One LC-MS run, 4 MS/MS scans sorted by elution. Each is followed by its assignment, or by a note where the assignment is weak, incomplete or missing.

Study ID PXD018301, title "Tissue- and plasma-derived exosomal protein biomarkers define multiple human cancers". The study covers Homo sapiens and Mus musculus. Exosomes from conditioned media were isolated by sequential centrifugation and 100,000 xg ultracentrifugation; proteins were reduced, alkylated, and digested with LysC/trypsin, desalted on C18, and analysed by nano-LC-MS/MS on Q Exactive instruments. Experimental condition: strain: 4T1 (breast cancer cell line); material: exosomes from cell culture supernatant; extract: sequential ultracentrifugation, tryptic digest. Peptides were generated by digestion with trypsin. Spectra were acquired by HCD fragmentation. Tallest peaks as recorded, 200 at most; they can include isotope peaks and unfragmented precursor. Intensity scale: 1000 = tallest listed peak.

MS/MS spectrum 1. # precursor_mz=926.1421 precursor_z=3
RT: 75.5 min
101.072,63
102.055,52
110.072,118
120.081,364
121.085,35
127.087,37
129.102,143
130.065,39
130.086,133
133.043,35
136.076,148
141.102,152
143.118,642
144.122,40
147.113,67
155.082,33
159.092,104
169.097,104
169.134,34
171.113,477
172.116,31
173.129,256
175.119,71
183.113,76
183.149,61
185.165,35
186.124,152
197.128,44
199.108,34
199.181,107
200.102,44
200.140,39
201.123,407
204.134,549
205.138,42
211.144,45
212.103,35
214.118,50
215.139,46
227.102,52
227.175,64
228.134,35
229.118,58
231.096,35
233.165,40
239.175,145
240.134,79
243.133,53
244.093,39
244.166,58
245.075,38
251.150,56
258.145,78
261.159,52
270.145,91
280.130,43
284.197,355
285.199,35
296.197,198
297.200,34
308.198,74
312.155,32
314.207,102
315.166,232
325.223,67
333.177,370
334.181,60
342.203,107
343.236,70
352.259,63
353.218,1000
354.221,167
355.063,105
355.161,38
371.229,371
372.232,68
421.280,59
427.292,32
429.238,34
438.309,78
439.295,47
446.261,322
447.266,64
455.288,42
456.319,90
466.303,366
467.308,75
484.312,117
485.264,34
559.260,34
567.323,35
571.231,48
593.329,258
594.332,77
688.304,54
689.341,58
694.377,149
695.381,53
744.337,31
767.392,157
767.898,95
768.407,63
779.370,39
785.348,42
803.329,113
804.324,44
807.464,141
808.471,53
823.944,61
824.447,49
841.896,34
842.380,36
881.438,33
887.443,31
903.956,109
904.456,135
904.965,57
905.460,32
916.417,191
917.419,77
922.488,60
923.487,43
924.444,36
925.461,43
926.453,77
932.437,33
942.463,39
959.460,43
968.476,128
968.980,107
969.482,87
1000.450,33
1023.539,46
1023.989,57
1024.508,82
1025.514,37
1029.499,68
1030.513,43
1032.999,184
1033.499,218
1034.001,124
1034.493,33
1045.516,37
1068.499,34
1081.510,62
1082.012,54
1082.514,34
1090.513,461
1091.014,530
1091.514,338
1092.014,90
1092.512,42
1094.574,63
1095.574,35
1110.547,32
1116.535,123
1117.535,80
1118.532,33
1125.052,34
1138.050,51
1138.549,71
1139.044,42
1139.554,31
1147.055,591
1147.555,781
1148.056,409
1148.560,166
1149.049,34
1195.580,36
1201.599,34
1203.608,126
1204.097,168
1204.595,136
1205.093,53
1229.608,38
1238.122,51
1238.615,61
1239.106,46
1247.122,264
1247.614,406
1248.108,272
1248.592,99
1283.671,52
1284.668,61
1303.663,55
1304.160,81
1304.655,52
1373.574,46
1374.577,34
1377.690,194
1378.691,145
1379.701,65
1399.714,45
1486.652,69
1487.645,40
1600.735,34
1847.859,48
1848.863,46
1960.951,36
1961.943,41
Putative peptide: GIISILDEEC[Carbamidomethyl]LRPGEATDLTFLE[Carbamidomethyl]K
Chance of being right: 70%
Peaks accounted for: 353.22 = b4-H2O+; 1147.56 = y19++ M+1; 143.12 = a2+; 1147.06 = y19++; 1091.01 = y18++ M+1; 171.11 = b2+; 1090.51 = y18++; 1148.06 = y19++ M+2; 201.12 = IS internal; 1247.61 = y21++ M+1; 371.23 = b4+; 333.18 = y2+; 466.30 = b5-H2O+; 120.08 = immonium F; 284.20 = b3+; 1091.51 = y18++ M+2; 446.26 = y3+; 1248.11 = y21++ M+2; 1247.12 = y21++; 593.33 = y4+; 173.13 = IS-CO internal; 315.17 = y2-H2O+; 1033.50 = y17++ M+1; 296.20 = IIS-H2O internal; 1377.69 = y12+; 1033.00 = y17++; 354.22 = b4-H2O+ M+1; 1148.56 = y19++ M+3; 767.39 = y13++; 694.38 = y5+; 1378.69 = y12+ M+1; 129.10 = y1-H2O+; 807.46 = y6+; 904.46 = y15++ M+1; 130.09 = y1-NH3+; 968.48 = y16++; 1034.00 = y17++ M+2; 484.31 = b5+; 903.96 = y15++; 199.18 = II-CO internal; 968.98 = y16++ M+1; 342.20 = ILD internal; 314.21 = IIS internal; 767.90 = y13++ M+1; 456.32 = a5+; 1092.01 = y18++ M+3; 969.48 = y16++ M+2; 1304.16 = y22++ M+1; 594.33 = y4+ M+1; 183.11 = IS-H2O internal; 467.31 = b5-H2O+ M+1; 1138.55 = y19-H2O++ M+1; 343.24 = a4+; 372.23 = b4+ M+1; 147.11 = y1+; 1379.70 = y12+ M+2; 227.18 = II internal; 447.27 = y3+ M+1; 768.41 = y13++ M+2; 1094.57 = y9+; 1081.51 = y18-H2O++; 823.94 = y14++; 334.18 = y2+ M+1; 922.49 = y7+; 229.12 = LD internal; 904.97 = y15++ M+2; 1023.99 = y17-H2O++; 1303.66 = y22++; 1082.01 = y18-H2O++ M+1; 808.47 = y6+ M+1; 695.38 = y5+ M+1; 102.06 = immonium E; 1304.66 = y22++ M+2; 261.16 = FL internal; 1138.05 = y19-H2O++; 824.45 = y14++ M+1; 215.14 = LT internal; 1023.54 = y8+; 1399.71 = b12+; 197.13 = LT-H2O internal; 923.49 = y7+ M+1; 1139.04 = y19-H2O++ M+2; 144.12 = a2+ M+1; 233.17 = FL-CO internal; 245.08 = DE internal; 355.16 = PGEA internal; 127.09 = PG-CO internal; 1095.57 = y9+ M+1; 285.20 = b3+ M+1; 133.04 = immonium C(cam); 121.09 = immonium F M+1; 1082.51 = y18-H2O++ M+2; 429.24 = y3-NH3+; 297.20 = IIS-H2O internal M+1; 155.08 = PG internal; 905.46 = y15++ M+3; 427.29 = IISI internal; 1139.55 = y19-H2O++ M+3; 172.12 = b2+ M+1

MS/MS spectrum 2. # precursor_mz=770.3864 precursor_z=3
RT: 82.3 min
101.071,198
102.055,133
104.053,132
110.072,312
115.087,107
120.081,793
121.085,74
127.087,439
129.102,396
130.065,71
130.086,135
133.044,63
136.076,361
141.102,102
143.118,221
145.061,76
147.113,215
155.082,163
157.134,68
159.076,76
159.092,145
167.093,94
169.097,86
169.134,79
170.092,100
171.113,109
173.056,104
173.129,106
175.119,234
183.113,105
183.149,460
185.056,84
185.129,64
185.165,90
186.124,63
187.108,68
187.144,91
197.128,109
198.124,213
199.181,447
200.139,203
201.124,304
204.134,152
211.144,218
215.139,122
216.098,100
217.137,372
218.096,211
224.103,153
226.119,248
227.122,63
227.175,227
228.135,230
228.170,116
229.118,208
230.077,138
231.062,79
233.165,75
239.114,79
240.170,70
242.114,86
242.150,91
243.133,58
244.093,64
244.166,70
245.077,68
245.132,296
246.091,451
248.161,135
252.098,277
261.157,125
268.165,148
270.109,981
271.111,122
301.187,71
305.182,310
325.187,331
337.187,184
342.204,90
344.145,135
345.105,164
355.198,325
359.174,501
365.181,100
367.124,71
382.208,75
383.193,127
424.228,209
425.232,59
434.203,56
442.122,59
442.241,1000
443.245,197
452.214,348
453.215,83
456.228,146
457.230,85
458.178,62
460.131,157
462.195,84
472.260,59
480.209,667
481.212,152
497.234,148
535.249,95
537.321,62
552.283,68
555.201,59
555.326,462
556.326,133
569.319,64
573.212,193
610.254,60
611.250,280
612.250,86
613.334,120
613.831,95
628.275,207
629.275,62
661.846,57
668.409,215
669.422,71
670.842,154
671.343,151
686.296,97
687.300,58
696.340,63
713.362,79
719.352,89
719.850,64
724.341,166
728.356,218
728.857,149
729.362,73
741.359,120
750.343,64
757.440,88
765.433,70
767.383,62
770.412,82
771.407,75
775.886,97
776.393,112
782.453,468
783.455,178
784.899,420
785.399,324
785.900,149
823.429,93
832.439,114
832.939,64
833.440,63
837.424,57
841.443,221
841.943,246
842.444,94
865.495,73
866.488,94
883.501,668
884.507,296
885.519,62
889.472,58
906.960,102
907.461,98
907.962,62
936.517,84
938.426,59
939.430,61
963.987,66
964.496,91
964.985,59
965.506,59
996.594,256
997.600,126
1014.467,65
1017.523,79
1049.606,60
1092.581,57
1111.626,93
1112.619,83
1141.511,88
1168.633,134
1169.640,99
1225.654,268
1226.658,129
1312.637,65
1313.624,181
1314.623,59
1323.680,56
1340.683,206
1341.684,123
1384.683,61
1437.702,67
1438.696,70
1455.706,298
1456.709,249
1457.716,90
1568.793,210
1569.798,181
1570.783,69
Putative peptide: DGPLNMILDDGGDLTNLIH[Carbamidomethyl]TK
Chance of being right: 75%
Peaks accounted for: 442.24 = y3+; 270.11 = b3+; 883.50 = y7+; 480.21 = b5-NH3+; 359.17 = LNM internal; 782.45 = y6+; 555.33 = y4+; 183.15 = PL-CO internal; 246.09 = NM internal; 199.18 = IL-CO internal; 127.09 = GP-CO internal; 784.90 = y14++; 129.10 = y1-H2O+; 217.14 = MI-CO internal; 325.19 = PLN internal; 355.20 = a4+; 785.40 = y14++ M+1; 110.07 = immonium H; 201.12 = LD-CO internal; 1455.71 = y13+; 884.51 = y7+ M+1; 245.13 = MI internal; 611.25 = b6-NH3+; 252.10 = b3-H2O+; 1225.65 = y11+; 996.59 = y8+; 1456.71 = y13+ M+1; 841.94 = y15++ M+1; 228.14 = LN internal; 227.18 = IL internal; 841.44 = y15++; 211.14 = PL internal; 728.36 = y13++; 147.11 = y1+; 668.41 = y5+; 218.10 = NM-CO internal; 1568.79 = y14+; 424.23 = y3-H2O+; 229.12 = LD internal; 628.28 = b6+; 1340.68 = y12+; 200.14 = LN-CO internal; 443.25 = y3+ M+1; 1569.80 = y14+ M+1; 783.46 = y6+ M+1; 724.34 = b7-NH3+; 345.11 = DDGG internal; 155.08 = GP internal; 670.84 = y12++; 481.21 = b5-NH3+ M+1; 671.34 = y12++ M+1; 785.90 = y14++ M+2; 728.86 = y13++ M+1; 268.17 = GPL internal; 497.23 = b5+; 456.23 = PLNM internal; 230.08 = DGG internal; 344.15 = LDD internal; 130.09 = y1-NH3+; 248.16 = y2+; 1168.63 = y10+; 556.33 = y4+ M+1; 104.05 = immonium M; 1226.66 = y11+ M+1; 383.19 = b4+; 997.60 = y8+ M+1; 1341.68 = y12+ M+1; 215.14 = LT internal; 271.11 = b3+ M+1; 741.36 = b7+; 613.33 = y11++; 832.44 = y15-H2O++; 776.39 = y14-NH3++; 197.13 = LT-H2O internal; 173.06 = b2+; 906.96 = y16++; 216.10 = TN internal; 365.18 = b4-H2O+; 1169.64 = y10+ M+1; 907.46 = y16++ M+1; 613.83 = y11++ M+1; 842.44 = y15++ M+2; 187.14 = LT-CO internal; 964.50 = y17++ M+1; 342.20 = ILD internal; 1457.72 = y13+ M+2; 719.35 = y13-H2O++; 1141.51 = b11+; 612.25 = b6-NH3+ M+1; 242.11 = a3+; 457.23 = ILDD internal; 713.36 = a7+; 231.06 = DD internal; 145.06 = a2+; 382.21 = GPLN internal; 729.36 = y13++ M+2; 865.50 = y7-H2O+; 1438.70 = y13-H2O+ M+1; 765.43 = y6-NH3+; 1437.70 = y13-H2O+; 963.99 = y17++; 719.85 = y13-H2O++ M+1; 832.94 = y15-H2O++ M+1; 833.44 = y15-H2O++ M+2; 629.28 = b6+ M+1; 907.96 = y16++ M+2; 425.23 = y3-H2O+ M+1; 472.26 = LNMI internal; 837.42 = b8-NH3+; 661.85 = y12-H2O++

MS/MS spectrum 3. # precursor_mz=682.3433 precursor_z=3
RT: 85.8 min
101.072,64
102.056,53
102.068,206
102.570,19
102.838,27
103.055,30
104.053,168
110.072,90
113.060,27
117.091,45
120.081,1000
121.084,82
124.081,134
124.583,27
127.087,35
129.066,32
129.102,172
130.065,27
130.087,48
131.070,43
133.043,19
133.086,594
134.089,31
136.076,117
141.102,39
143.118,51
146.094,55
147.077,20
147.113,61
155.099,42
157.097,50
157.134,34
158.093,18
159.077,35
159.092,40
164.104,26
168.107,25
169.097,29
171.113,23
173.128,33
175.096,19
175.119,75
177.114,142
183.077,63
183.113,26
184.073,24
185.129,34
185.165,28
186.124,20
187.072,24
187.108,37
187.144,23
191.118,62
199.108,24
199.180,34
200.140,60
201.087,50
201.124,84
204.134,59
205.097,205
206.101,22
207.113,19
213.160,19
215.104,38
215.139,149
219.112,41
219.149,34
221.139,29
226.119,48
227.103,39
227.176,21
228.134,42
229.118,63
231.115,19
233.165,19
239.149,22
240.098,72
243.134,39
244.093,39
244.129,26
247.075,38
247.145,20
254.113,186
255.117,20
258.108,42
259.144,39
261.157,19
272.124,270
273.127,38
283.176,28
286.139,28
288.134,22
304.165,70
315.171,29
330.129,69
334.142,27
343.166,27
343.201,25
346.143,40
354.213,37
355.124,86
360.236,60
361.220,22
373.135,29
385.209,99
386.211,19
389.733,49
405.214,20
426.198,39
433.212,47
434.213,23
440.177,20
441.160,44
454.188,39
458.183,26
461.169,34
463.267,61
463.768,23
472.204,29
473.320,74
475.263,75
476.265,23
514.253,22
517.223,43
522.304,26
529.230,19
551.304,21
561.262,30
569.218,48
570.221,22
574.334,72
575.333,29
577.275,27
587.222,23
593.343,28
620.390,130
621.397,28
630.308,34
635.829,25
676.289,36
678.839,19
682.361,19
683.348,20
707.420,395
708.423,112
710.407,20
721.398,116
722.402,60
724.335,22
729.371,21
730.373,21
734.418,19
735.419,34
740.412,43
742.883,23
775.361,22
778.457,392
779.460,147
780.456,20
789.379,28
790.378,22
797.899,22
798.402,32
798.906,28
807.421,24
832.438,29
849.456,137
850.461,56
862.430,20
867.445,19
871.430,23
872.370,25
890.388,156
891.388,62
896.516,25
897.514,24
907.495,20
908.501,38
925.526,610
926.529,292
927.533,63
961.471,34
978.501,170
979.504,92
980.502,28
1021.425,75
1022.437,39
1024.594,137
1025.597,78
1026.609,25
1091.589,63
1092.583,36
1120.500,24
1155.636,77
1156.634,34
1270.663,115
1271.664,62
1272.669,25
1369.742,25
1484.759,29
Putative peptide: unknown

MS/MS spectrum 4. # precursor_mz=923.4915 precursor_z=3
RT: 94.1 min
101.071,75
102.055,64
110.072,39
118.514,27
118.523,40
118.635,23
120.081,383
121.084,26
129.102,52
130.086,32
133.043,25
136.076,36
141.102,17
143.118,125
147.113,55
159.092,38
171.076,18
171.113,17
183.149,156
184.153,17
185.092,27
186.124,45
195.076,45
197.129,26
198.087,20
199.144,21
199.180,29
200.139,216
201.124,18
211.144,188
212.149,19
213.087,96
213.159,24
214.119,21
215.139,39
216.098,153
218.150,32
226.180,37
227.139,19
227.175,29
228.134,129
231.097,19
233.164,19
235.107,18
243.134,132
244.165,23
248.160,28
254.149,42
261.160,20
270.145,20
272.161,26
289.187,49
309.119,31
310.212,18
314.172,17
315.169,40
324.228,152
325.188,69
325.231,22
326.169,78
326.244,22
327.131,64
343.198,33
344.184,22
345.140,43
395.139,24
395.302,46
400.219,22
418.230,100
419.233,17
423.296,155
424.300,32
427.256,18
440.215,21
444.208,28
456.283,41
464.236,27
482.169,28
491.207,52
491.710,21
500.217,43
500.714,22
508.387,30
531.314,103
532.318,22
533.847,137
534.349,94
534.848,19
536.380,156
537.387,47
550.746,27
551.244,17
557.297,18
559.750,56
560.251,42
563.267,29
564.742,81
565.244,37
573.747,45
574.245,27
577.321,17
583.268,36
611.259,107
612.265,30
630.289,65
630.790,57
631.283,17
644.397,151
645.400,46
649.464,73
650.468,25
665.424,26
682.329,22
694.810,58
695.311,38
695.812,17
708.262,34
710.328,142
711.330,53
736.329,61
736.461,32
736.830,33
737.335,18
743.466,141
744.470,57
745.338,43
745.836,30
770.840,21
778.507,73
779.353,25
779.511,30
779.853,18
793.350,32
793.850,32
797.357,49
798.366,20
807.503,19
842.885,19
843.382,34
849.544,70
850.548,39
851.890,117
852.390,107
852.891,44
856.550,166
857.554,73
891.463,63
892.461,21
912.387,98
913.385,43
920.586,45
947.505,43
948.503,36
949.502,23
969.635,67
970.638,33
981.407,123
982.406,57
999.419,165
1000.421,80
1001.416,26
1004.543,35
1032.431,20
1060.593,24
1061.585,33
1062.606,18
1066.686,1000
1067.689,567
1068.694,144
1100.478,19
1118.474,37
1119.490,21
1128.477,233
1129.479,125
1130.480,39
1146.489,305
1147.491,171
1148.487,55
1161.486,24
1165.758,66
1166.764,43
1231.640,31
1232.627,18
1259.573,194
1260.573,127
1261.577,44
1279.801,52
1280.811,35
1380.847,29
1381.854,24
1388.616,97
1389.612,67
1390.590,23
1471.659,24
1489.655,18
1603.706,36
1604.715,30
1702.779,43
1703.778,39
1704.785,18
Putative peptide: [Carbamidomethyl]-AVMDHVSDSFLETNVPLLVLIEAAK
Chance of being right: 65%
Peaks accounted for: 1066.69 = y10+; 1067.69 = y10+ M+1; 120.08 = immonium F; 1146.49 = b10+; 1128.48 = b10-H2O+; 200.14 = a2+; 1259.57 = b11+; 211.14 = PL internal; 1147.49 = b10+ M+1; 856.55 = y8+; 999.42 = b9+; 183.15 = PL-CO internal; 536.38 = PLLVL internal; 423.30 = VPLL internal; 216.10 = TN internal; 324.23 = PLL internal; 644.40 = y6+; 1068.69 = y10+ M+2; 710.33 = b6+; 743.47 = y7+; 533.85 = y10++; 243.13 = LE internal; 228.13 = b2+; 1260.57 = b11+ M+1; 1129.48 = b10-H2O+ M+1; 981.41 = b9-H2O+; 851.89 = b15++; 611.26 = b5+; 852.39 = b15++ M+1; 531.31 = y5+; 418.23 = y4+; 912.39 = b8+; 1388.62 = b12+; 213.09 = ET-H2O internal; 534.35 = y10++ M+1; 564.74 = b10-H2O++; 1000.42 = b9+ M+1; 326.17 = LET-H2O internal; 101.07 = a1+; 649.46 = PLLVLI internal; 857.55 = y8+ M+1; 1389.61 = b12+ M+1; 969.64 = y9+; 1165.76 = y11+; 630.29 = b11++; 102.06 = immonium E; 327.13 = ETN-H2O internal; 736.33 = b13-H2O++; 694.81 = b12++; 744.47 = y7+ M+1; 982.41 = b9-H2O+ M+1; 630.79 = b11++ M+1; 147.11 = y1+; 1148.49 = b10+ M+2; 711.33 = b6+ M+1; 1279.80 = y12+; 491.21 = b9-H2O++; 129.10 = y1-H2O+; 289.19 = y3+; 797.36 = b7+; 537.39 = PLLVL internal M+1; 645.40 = y6+ M+1; 186.12 = NV-CO internal; 573.75 = b10++; 852.89 = b15++ M+2; 1261.58 = b11+ M+2; 345.14 = ETN internal; 500.22 = b9++; 1166.76 = y11+ M+1; 745.34 = b13++; 1702.78 = b15+; 913.39 = b8+ M+1; 315.17 = TNV internal; 215.14 = LE-CO internal; 1130.48 = b10-H2O+ M+2; 1703.78 = b15+ M+1; 110.07 = immonium H; 695.31 = b12++ M+1; 565.24 = b10-H2O++ M+1; 1603.71 = b14+; 583.27 = a5+; 1280.81 = y12+ M+1; 843.38 = b15-NH3++; 970.64 = y9+ M+1; 736.83 = b13-H2O++ M+1; 130.09 = y1-NH3+; 218.15 = y2+; 793.85 = b14-H2O++ M+1; 793.35 = b14-H2O++; 424.30 = VPLL internal M+1; 1231.64 = b22-H2O++; 745.84 = b13++ M+1; 612.27 = b5+ M+1; 1604.72 = b14+ M+1; 227.18 = LL internal; 1380.85 = y13+; 199.18 = LL-CO internal; 444.21 = ETNV internal; 574.25 = b10++ M+1; 1001.42 = b9+ M+2; 197.13 = VP internal; 272.16 = y3-NH3+; 121.08 = immonium F M+1; 650.47 = PLLVLI internal M+1; 779.35 = b7-H2O+; 1381.85 = y13+ M+1; 213.16 = LV internal; 1471.66 = b13-H2O+; 500.71 = b9++ M+1; 532.32 = y5+ M+1; 325.23 = PLL internal M+1; 326.24 = LLV internal; 400.22 = y4-H2O+; 682.33 = a6+; 344.18 = LET internal; 214.12 = NV internal; 491.71 = b9-H2O++ M+1; 261.16 = FL internal; 198.09 = TN-H2O internal; 798.37 = b7+ M+1; 534.85 = y10++ M+2; 233.16 = FL-CO internal; 212.15 = PL internal M+1; 842.89 = b15-H2O++; 231.10 = ET internal; 737.34 = b13-H2O++ M+2; 235.11 = SF internal; 1489.66 = b13+; 1704.79 = b15+ M+2; 310.21 = VPL internal; 427.26 = LIEA internal; 201.12 = y2-NH3+; 695.81 = b12++ M+2; 314.17 = IEA internal; 184.15 = PL-CO internal M+1; 419.23 = y4+ M+1